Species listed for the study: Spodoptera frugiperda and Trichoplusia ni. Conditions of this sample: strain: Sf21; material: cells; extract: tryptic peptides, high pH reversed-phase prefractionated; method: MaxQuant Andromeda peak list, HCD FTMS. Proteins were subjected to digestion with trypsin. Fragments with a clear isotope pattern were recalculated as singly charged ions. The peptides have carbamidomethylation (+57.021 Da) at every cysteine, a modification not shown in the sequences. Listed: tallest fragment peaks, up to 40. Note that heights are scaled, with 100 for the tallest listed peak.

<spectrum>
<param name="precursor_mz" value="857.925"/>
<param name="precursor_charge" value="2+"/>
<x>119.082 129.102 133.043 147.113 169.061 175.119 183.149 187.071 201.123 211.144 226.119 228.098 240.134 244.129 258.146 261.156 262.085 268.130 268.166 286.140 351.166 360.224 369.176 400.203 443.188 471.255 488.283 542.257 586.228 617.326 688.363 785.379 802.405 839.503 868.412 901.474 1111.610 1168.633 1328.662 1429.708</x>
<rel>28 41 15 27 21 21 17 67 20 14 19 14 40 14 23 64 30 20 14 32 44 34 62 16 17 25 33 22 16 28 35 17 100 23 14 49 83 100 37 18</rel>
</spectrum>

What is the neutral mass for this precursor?
Computed: 1713.835 Da. Method: (m/z − 1.00728) × 2.

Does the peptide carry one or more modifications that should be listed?
Negative.

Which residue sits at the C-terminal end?
Lysine, i.e. K.

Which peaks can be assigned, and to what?
147.113 [y1] | 261.156 [y2] | 360.224 [y3] | 488.283 [y4] | 617.326 [y5] | 688.363 [y6] | 802.405 [y7] | 901.474 [y8] | 1111.610 [y10] | 1168.633 [y11] | 1328.662 [y12] | 1429.708 [y13] | 187.071 [b2] | 286.140 [b3] | 129.102 [y1-H2O] | 244.129 [y2-NH3] | 471.255 [y4-NH3] | 785.379 [y7-NH3] | 169.061 [b2-H2O] | 268.130 [b3-H2O] | 369.176 [b4-H2O] | 586.228 [b6-H2O] | 258.146 [a3] | 183.149 [int PL-CO] | 201.123 [int VT] | 211.144 [int PL] | 262.085 [int TC] | 268.166 [int GPL] | 443.188 [int NAEQ] | 133.043 [imm C(cam)]

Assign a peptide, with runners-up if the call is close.
EGVTCGPLVNAEQVNK
Posterior probability: 99%
Next best: n/a

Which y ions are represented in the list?
y1, y2, y3, y4, y5, y6, y7, y8, y10, y11, y12 and y13.

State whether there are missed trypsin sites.
Missed cleavages: none.